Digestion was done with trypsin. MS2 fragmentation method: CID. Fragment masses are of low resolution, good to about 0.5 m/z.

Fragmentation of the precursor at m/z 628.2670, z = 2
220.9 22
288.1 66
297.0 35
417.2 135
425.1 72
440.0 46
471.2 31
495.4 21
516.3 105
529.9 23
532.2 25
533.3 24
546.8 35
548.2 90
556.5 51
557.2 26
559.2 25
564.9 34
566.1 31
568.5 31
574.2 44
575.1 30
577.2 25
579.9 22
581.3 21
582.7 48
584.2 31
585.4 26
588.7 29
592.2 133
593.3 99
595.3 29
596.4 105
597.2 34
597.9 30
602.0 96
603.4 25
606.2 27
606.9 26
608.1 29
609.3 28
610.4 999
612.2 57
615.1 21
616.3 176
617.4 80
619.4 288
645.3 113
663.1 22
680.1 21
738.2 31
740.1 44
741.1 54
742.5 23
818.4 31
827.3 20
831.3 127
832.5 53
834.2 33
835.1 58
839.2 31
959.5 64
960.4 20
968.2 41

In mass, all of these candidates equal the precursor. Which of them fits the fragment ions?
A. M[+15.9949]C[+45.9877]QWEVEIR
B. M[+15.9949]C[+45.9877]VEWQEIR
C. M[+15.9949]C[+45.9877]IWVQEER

A fits best.

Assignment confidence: 0.99
Fragment assignments: y2 288.1, b2 297.0, y3 417.2, b3 425.1, y4 516.3, prec-H2O++ 619.4, y5 645.3, b5 740.1, y6 831.3, y6 iso1 832.5, b6 839.2, y7 959.5, y7 iso1 960.4, b7 968.2